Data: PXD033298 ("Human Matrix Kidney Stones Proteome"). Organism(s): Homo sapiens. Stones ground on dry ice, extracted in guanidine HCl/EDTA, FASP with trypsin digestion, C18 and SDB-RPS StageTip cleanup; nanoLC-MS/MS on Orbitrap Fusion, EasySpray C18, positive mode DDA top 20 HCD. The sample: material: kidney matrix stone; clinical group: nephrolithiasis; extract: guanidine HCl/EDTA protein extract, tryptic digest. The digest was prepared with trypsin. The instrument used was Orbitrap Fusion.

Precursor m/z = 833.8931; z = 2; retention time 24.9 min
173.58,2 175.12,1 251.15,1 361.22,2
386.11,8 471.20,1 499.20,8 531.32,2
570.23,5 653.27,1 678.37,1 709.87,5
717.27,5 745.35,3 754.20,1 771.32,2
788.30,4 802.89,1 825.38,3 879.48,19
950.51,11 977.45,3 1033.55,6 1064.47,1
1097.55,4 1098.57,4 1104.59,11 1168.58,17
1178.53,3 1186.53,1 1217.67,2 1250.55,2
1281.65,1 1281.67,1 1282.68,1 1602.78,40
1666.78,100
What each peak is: 175.12 y1 +R; 361.22 y3 +VS; 531.32 y5 +AV; 879.48 y8 +PNH; 950.51 y9 +A; 1097.55 y10 +M[+15.9949]; 1168.58 y11 +A; 1281.67 y12 +L; 709.87 y13++ +H; 386.11 b3 +SC[+58.0055]H; 499.20 b4 +L; 570.23 b5 +A; 717.27 b6 +M[+15.9949]; 788.30 b7 +A; 1033.55 y10-CH4SO; 1104.59 y11-CH4SO; 1217.67 y12-CH4SO; 471.20 a4; 825.38 precursor-NH3++; 1666.78 precursor
Match: SC[+58.0055]HLAM[+15.9949]APNHAVVSR
Certainty: very likely
Protein: Lactotransferrin (LTF, P02788)
Organism: Homo sapiens